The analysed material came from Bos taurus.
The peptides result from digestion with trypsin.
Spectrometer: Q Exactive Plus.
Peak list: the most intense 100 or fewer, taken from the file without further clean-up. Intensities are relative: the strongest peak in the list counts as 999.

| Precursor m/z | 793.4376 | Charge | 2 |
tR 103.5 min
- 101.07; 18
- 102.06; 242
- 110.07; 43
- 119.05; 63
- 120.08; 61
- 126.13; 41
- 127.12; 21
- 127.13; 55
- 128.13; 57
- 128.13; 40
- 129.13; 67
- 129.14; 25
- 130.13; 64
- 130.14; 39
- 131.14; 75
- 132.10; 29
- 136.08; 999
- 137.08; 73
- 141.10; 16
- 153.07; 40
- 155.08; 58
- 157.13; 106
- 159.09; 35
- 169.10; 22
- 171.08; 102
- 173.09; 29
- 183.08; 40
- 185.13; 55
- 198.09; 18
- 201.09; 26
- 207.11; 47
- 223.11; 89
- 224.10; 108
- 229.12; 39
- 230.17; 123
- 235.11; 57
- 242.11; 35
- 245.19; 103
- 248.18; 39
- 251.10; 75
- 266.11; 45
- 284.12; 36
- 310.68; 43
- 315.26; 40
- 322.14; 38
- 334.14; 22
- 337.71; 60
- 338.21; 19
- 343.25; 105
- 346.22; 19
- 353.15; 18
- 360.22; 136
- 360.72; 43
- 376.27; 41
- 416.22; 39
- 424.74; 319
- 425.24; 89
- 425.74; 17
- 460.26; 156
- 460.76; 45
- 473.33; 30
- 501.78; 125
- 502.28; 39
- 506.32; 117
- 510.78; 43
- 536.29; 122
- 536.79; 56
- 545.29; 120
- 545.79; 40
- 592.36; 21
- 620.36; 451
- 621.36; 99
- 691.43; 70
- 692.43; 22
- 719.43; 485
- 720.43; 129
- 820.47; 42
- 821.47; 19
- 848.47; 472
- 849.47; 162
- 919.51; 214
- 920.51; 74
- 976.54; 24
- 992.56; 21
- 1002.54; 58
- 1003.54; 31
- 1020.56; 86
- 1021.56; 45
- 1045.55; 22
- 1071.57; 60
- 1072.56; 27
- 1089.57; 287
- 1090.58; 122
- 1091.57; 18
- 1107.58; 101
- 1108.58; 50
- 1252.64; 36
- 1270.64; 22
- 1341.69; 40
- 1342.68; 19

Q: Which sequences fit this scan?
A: [TMT6plex]-LYNVEATSYALL (very high, 99%)

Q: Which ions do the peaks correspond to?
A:
* 102.06 = imm(E)
* 126.13 = tag reporter
* 127.12 = tag reporter
* 127.13 = tag reporter
* 128.13 = tag reporter
* 128.13 = tag reporter
* 129.13 = tag reporter
* 129.14 = tag reporter
* 130.13 = tag reporter
* 130.14 = tag reporter
* 131.14 = tag reporter
* 132.10 = y1
* 136.08 = imm(Y)
* 137.08 = imm(Y)+i
* 155.08 = int AT-H2O
* 157.13 = int AL-CO
* 173.09 = int AT
* 183.08 = int EA-H2O
* 185.13 = int AL
* 201.09 = int EA
* 207.11 = int YA-CO
* 223.11 = int SY-CO
* 229.12 = int VE
* 230.17 = intact tag
* 235.11 = int YA
* 245.19 = y2
* 251.10 = int SY
* 315.26 = a1
* 322.14 = int SYA
* 343.25 = b1
* 506.32 = b2
* 592.36 = a3
* 620.36 = b3
* 621.36 = b3+i
* 691.43 = a4
* 692.43 = a4+i
* 719.43 = b4
* 720.43 = b4+i
* 820.47 = a5
* 821.47 = a5+i
* 848.47 = b5
* 849.47 = b5+i
* 919.51 = b6
* 920.51 = b6+i
* 992.56 = a7
* 1002.54 = b7-H2O
* 1003.54 = b7-H2O+i
* 1020.56 = b7
* 1021.56 = b7+i
* 1089.57 = b8-H2O
* 1090.58 = b8-H2O+i
* 1107.58 = b8
* 1108.58 = b8+i
* 1252.64 = b9-H2O
* 1270.64 = b9
* 1341.69 = b10
* 1342.68 = b10+i